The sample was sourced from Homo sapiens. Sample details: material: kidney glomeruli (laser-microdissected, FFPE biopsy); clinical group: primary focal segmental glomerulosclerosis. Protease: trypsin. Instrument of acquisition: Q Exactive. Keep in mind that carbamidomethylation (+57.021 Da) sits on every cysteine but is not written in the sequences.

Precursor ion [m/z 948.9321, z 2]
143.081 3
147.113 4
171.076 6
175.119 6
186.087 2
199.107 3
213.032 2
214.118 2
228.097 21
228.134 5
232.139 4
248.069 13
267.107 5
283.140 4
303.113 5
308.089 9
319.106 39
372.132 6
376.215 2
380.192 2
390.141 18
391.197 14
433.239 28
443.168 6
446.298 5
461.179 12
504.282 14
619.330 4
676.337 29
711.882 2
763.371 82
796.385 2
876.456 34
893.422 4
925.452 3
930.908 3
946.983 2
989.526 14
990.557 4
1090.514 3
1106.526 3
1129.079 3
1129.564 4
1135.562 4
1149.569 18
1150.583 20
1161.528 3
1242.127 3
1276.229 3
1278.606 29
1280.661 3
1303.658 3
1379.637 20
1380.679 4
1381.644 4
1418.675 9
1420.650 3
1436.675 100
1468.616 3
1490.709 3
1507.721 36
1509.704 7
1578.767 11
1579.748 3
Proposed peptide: not identified
Observed mass: 1895.850 Da